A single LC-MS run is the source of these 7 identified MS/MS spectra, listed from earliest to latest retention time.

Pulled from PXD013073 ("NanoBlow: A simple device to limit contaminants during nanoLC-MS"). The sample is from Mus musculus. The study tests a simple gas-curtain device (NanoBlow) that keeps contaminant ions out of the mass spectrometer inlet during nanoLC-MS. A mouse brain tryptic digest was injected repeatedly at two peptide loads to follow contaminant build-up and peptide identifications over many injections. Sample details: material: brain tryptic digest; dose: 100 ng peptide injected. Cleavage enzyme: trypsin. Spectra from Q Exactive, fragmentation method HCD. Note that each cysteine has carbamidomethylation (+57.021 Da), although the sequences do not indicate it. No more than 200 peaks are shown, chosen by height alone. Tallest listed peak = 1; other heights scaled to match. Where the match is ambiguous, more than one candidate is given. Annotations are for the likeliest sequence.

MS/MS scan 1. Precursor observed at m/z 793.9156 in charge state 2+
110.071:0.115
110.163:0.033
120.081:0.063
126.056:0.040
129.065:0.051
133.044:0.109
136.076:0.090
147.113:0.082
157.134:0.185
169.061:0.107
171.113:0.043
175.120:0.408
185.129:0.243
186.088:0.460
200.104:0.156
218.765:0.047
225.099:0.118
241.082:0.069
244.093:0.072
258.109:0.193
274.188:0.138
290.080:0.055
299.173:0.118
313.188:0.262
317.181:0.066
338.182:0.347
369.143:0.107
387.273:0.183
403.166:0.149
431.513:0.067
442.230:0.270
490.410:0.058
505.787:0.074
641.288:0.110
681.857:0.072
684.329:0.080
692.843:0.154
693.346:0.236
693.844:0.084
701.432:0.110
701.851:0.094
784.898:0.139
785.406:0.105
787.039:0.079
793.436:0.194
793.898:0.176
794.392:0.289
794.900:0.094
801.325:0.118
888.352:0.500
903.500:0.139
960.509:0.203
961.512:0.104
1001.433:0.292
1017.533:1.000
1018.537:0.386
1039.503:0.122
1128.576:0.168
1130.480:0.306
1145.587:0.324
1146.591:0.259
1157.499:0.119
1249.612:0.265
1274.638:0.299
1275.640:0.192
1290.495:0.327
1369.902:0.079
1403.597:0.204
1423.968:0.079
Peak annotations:
m/z 175.12: y1
m/z 274.19: y2
m/z 387.27: y3
m/z 701.43: y6
m/z 903.50: y8
m/z 960.51: y9
m/z 1017.53: y10
m/z 1145.59: y11
m/z 1274.64: y12
m/z 701.85: y13^2+
m/z 185.13: b2
m/z 313.19: b3
m/z 442.23: b4
m/z 684.33: b7
m/z 1128.58: y11-17
m/z 692.84: y13-18^2+
m/z 157.13: a2
m/z 186.09: int QG
m/z 200.10: int AQ
m/z 258.11: int QE
m/z 693.35: y13-18^2+ isotope
m/z 693.84: y13-18^2+ 2nd isotope
m/z 961.51: y9 isotope
m/z 1018.54: y10 isotope
m/z 1146.59: y11 isotope
m/z 1275.64: y12 isotope
Interpretation: LAQEQGGSDNSLLVR, 99%
Calculated mass: 1585.8060 Da | Precursor mass error: +6.7 ppm | Share of listed intensity explained: 52% | Protein match: Vacuolar protein sorting-associated protein 51 homolog (Vps51, Q3UVL4)

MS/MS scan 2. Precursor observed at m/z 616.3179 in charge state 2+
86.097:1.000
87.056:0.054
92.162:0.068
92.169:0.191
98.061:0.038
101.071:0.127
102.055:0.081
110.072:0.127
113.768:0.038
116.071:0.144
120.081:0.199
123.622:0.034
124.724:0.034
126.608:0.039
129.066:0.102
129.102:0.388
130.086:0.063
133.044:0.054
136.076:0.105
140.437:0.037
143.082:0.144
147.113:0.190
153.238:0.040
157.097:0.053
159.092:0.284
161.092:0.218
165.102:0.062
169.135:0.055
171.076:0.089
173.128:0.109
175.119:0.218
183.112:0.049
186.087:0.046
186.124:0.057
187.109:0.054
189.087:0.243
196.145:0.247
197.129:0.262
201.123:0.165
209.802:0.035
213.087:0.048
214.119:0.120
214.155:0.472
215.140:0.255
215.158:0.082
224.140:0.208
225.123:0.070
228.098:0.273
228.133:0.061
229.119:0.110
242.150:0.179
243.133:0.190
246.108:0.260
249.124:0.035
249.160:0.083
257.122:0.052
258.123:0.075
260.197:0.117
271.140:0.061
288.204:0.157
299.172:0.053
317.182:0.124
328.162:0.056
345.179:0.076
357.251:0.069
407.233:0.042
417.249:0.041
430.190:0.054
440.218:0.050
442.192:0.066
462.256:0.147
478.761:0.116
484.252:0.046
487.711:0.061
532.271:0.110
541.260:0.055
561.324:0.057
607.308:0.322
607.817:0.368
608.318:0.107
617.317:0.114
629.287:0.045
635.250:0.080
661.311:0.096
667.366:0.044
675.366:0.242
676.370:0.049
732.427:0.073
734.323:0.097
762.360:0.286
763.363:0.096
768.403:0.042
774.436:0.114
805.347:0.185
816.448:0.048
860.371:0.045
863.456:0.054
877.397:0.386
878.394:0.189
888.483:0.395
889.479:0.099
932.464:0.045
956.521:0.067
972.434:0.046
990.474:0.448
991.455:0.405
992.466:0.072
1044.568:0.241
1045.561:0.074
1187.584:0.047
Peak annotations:
m/z 175.12: y1
m/z 288.20: y2
m/z 417.25: y3
m/z 532.27: y4
m/z 661.31: y5
m/z 762.36: y6
m/z 877.40: y7
m/z 990.47: y8
m/z 242.15: b2
m/z 860.37: y7-17
m/z 430.19: y7-18^2+
m/z 224.14: b2-18
m/z 225.12: b2-17
m/z 101.07: a1
m/z 214.16: a2
m/z 607.31: precursor-18^2+
m/z 86.10: L/I immonium
m/z 102.06: E immonium
m/z 215.16: a2 isotope
m/z 763.36: y6 isotope
m/z 878.39: y7 isotope
Interpretation: QILDTEDELR, 99%
Calculated mass: 1230.6092 Da | Precursor mass error: +9.8 ppm | Share of listed intensity explained: 32% | Protein match: Dual specificity calcium/calmodulin-dependent 3',5'-cyclic nucleotide phosphodiesterase 1B (Pde1b, Q01065)

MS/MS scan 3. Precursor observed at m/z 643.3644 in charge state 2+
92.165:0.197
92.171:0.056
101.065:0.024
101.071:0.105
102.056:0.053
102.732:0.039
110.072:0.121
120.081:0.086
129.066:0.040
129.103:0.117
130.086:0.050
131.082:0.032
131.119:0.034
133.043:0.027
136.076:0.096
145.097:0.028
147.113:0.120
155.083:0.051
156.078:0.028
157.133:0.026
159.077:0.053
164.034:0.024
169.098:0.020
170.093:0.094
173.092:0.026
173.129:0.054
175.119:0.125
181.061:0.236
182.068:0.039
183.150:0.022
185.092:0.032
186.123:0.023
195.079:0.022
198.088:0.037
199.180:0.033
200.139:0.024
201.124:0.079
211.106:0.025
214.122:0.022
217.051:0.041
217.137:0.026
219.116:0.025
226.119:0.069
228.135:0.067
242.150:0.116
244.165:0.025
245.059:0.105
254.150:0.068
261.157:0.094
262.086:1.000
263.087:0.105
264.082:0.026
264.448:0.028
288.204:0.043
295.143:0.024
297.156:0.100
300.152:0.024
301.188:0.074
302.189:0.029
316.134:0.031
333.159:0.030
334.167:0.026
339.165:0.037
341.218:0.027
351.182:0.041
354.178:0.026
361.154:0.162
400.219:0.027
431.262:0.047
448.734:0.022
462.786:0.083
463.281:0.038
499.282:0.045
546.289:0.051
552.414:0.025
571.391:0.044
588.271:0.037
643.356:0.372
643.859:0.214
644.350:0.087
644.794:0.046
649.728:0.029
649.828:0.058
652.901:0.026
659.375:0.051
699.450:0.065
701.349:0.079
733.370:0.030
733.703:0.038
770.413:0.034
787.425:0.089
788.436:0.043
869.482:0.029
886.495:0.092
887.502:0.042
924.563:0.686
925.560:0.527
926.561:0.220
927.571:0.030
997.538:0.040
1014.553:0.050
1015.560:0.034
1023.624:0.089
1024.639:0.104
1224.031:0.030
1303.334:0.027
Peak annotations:
m/z 147.11: y1
m/z 261.16: y2
m/z 431.26: y4
m/z 546.29: y5
m/z 659.38: y6
m/z 787.43: y7
m/z 886.50: y8
m/z 1014.55: y9
m/z 159.08: b2
m/z 400.22: b4
m/z 499.28: b5
m/z 129.10: y1-18
m/z 130.09: y1-17
m/z 770.41: y7-17
m/z 869.48: y8-17
m/z 997.54: y9-17
m/z 254.15: b3-18
m/z 131.08: a2
m/z 244.17: a3
m/z 643.36: precursor^2+
m/z 101.07: Q immonium
m/z 643.86: precursor^2+ isotope
m/z 887.50: y8 isotope
m/z 1015.56: y9 isotope
Interpretation: ASLQVQLDAVNK, 90%
Calculated mass: 1284.7038 Da | Precursor mass error: +8.1 ppm | Share of listed intensity explained: 22%
Likely also present: NM[+15.9949]VPQQALVIR, 2+, precursor 642.86. Ions: y1 175.12, b2 262.09, y2 288.20, b3 361.15, y5 571.39, y6 699.45, y8 924.56

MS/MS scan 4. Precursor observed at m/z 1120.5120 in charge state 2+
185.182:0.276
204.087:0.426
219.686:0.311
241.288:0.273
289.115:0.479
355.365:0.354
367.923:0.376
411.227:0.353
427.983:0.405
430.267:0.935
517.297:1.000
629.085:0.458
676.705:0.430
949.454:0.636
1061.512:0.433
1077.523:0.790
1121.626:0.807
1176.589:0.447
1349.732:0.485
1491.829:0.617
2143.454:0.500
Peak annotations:
m/z 430.27: y4
m/z 517.30: y5
m/z 949.45: y9
m/z 1077.52: y10
m/z 1176.59: y11
m/z 289.12: b3
Interpretation: SNSLDDSTEDVQSMDVSPVSK, 90%
Calculated mass: 2238.9798 Da | Precursor mass error: +13.2 ppm | Share of listed intensity explained: 40% | Protein match: MAP7 domain-containing protein 2 (Map7d2, A2AG50)

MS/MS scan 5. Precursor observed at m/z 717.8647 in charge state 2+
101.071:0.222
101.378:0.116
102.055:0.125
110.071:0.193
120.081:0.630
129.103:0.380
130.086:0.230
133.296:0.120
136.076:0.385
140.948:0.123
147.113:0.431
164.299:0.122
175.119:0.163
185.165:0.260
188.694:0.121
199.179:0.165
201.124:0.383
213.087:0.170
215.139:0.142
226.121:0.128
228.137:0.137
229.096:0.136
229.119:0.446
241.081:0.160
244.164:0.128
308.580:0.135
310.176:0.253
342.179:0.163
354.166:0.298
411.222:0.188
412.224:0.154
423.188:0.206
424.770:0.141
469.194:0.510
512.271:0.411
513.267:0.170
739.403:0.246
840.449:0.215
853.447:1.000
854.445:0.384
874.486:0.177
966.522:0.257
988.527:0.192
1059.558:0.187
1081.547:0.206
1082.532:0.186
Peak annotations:
m/z 147.11: y1
m/z 310.18: y2
m/z 411.22: y3
m/z 512.27: y4
m/z 739.40: y6
m/z 853.45: y7
m/z 966.52: y8
m/z 1081.55: y9
m/z 241.08: b2
m/z 354.17: b3
m/z 469.19: b4
m/z 129.10: y1-18
m/z 130.09: y1-17
m/z 213.09: a2
m/z 201.12: int LD-28
m/z 215.14: int IT
m/z 229.12: int LD
m/z 342.18: int INN
m/z 101.07: Q immonium
m/z 102.06: E immonium
m/z 136.08: Y immonium
m/z 854.45: y7 isotope
Interpretation: [-17.0265]-QELDINNITTYK, 99%
Calculated mass: 1433.7038 Da | Precursor mass error: +7.7 ppm | Share of listed intensity explained: 62% | Protein match: Calbindin (Calb1, P12658)

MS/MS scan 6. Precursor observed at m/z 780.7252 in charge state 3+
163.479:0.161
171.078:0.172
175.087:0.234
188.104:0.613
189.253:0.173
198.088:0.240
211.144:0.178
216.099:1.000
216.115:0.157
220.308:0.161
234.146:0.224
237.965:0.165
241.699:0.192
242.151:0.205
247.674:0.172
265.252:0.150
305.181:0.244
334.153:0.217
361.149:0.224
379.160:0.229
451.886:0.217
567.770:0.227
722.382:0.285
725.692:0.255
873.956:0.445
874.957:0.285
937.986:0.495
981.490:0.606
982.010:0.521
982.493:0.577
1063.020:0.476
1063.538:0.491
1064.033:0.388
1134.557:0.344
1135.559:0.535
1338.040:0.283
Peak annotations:
m/z 234.15: y2
m/z 305.18: y3
m/z 722.38: y7
m/z 1134.56: y10
m/z 567.77: y10^2+
m/z 873.96: y16^2+
m/z 937.99: y17^2+
m/z 981.49: y18^2+
m/z 1063.02: y19^2+
m/z 216.10: b2
m/z 379.16: b3
m/z 198.09: b2-18
m/z 361.15: b3-18
m/z 188.10: a2
Interpretation: NTYSQTALDIVHQFTTSQASK, 90%
Calculated mass: 2339.1394 Da | Precursor mass error: +6.2 ppm | Share of listed intensity explained: 49% | Protein match: Caskin-1 (Caskin1, Q6P9K8)

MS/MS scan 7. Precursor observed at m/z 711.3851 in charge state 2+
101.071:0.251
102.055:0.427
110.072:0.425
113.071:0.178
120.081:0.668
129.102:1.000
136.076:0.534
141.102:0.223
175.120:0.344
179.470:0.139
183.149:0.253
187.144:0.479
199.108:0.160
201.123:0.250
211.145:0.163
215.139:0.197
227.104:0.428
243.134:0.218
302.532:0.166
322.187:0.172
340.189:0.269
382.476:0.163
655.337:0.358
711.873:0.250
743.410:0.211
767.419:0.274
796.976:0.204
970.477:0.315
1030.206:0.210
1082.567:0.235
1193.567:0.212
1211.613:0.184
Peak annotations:
m/z 175.12: y1
m/z 322.19: y2
m/z 767.42: y6
m/z 1082.57: y9
m/z 1211.61: y10
m/z 211.15: b2
m/z 340.19: b3
m/z 655.34: b6
m/z 183.15: a2
m/z 101.07: Q immonium
m/z 102.06: E immonium
m/z 120.08: F immonium
Interpretation: LPELSDLGQFFR, 90%
Calculated mass: 1420.7351 Da | Precursor mass error: +14.5 ppm | Share of listed intensity explained: 38% | Protein match: Long-chain-fatty-acid--CoA ligase 6 (Acsl6, Q91WC3)